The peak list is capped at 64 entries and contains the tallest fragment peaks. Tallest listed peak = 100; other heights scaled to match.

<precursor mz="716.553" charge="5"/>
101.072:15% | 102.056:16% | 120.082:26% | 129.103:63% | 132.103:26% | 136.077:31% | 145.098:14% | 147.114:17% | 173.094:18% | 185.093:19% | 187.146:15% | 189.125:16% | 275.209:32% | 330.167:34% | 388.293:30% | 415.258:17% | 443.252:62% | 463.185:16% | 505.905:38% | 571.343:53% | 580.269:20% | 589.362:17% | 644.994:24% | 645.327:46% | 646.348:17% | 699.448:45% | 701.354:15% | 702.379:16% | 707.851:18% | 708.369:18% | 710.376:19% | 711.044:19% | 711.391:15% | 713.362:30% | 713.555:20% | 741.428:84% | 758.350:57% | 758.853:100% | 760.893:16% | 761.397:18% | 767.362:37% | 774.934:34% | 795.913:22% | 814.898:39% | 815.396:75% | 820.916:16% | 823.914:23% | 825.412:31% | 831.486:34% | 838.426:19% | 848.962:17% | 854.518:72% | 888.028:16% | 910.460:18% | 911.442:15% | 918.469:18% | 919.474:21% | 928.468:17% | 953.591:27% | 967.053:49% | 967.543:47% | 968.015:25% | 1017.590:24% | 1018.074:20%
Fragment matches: y1+ 132.10, y2+ 189.13, y14++ 760.89, y15++ 825.41, y17+++ 644.99, b14++ 767.36, b15++ 823.91, y7-NH3+ 741.43, b14-H2O++ 758.35, b14-NH3++ 758.85, b15-H2O++ 814.90, b15-NH3++ 815.40, a1+ 101.07, int TDL 330.17, E immonium 102.06, F immonium 120.08, Y immonium 136.08, y17+++ 13C 645.33, y14++ 13C 761.40
Sequence: QTAAYGHFGRTDLDLPWEM[+15.9949]TDKAEALKEQAGL
Est. probability: 60%
Runners-up: none of these (prob. 40%)
Measured neutral mass: 3577.729 Da

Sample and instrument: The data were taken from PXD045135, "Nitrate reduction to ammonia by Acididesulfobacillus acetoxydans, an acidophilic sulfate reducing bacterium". Sample organism: Acididesulfobacillus acetoxydans. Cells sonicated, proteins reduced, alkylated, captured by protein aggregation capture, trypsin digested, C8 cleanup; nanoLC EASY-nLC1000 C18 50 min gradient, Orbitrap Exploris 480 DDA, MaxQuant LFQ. The sample: strain: DSM 29876; material: cells; medium: anoxic basal medium with glycerol and yeast extract; time: mid-exponential phase; treatment: sulfate as electron acceptor (20 mM sulfate). The peptides come from proteins digested with trypsin. Tandem mass spectra were obtained on Orbitrap Exploris 480 by means of HCD fragmentation.